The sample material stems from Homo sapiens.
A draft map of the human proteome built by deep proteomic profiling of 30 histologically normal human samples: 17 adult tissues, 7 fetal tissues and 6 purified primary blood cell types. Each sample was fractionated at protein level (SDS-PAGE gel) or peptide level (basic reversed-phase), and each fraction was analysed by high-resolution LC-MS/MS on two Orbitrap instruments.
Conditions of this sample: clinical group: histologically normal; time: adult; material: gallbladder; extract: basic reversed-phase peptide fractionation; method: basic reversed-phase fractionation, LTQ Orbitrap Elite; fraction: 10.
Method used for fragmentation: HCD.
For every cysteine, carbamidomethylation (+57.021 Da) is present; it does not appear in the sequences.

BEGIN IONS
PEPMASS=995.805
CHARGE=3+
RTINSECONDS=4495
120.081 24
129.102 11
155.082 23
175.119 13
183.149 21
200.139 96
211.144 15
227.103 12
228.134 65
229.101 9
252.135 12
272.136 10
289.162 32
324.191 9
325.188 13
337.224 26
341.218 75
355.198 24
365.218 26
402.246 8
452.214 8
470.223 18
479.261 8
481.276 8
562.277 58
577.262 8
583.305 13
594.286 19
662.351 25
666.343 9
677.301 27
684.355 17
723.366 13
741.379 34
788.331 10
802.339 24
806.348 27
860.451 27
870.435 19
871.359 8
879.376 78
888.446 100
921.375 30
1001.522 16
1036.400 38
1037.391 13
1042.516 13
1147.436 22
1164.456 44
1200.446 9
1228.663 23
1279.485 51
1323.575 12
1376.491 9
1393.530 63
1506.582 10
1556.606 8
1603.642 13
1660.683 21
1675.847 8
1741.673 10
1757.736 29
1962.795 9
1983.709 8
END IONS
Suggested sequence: NLLPEKDLTGFPGPLNDQDN[Deamidated]EDCINR
Certainty: confident
PTMs: deamidation on N20 | Elemental formula: C126H197N35O47S | Explained intensity: 72% | Bonds covered: 16 of 25 | Protein's organism: Homo sapiens | Residues whose order the peaks leave open: N1-L2, P4-F11, P14-L15
Matched peaks: Imm-F (120.081); internal PG (155.082); y1 (175.119); internal LP-CO (183.149); a2 (200.139); internal LP (211.144); internal PE (227.103); b2 (228.134); internal PGP (252.135); y2-NH3 (272.136); y2 (289.162); b3-NH3 (324.191); internal PLN (325.188); b3 (341.218); internal PEK (355.198); internal PGPL (365.218); y3 (402.246); internal PEKD (470.223); internal PGPLN (479.261); y4 (562.277); internal PEKDL (583.305); internal PGPLND (594.286); y5 (677.301); internal PEKDLT (684.355); y6-H2O (788.331); y13 2+ (802.339); y6 (806.348); y15 2+ (879.376); y7 (921.375); y8 (1036.400); y9-NH3 (1147.436); y9 (1164.456); b11 (1228.663); y10 (1279.485); y11-NH3 (1376.491); y11 (1393.530); y14 (1660.683); y15 (1757.736)